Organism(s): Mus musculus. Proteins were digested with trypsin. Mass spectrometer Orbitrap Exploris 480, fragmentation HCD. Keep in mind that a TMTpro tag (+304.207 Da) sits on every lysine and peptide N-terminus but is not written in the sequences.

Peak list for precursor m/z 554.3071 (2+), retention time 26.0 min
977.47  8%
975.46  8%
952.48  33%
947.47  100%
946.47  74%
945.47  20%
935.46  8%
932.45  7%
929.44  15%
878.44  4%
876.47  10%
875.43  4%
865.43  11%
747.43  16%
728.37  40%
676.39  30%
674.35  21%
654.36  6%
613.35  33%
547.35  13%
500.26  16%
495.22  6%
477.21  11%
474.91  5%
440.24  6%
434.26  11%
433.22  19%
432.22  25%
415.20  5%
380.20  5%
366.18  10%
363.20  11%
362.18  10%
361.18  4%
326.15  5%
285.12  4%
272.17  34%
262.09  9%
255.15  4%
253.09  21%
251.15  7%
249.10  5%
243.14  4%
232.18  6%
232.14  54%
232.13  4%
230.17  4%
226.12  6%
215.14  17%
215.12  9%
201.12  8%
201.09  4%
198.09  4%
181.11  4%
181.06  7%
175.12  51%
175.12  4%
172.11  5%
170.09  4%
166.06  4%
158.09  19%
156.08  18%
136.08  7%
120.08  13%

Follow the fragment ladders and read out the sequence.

Precursor m/z 554.3071, charge 2+, neutral mass 1106.600 Da.

The y series is read from the C-terminus and starts from water plus a proton (19.018):
y1 175.12: +156.10 = R
y2 232.14: +57.02 = G
y3 361.18: +129.04 = E
y4 432.22: +71.04 = A
y6 674.35: +242.13 = a mass that would fit E + L/I
Interval from the last y ion to the full peptide (MH+): 433.26 = E with the terminal +304.21

b ions: N-terminus first, starting mass one proton (1.007):
b1 434.26: +433.25 = E with the terminal +304.21
b2 547.35: +113.09 = L/I
b3 676.39: +129.04 = E
b4 747.43: +71.04 = A
b5 876.47: +129.04 = E
MH+ - H2O - last b ion: 213.13 = a mass that would fit G + R, or N + V

The peptide comes out as ELEAEGR, calculated mass 1106.589 Da. Telling L from I takes more than these masses.

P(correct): 0.99
Annotated peaks: y1-NH3 at 158.09; y1 at 175.12; y2-NH3 at 215.12; y2 at 232.14; y3 at 361.18; y4-NH3 at 415.20; y4 at 432.22; b1 at 434.26; b2 at 547.35; y6 at 674.35; b3 at 676.39; b4 at 747.43; b5 at 876.47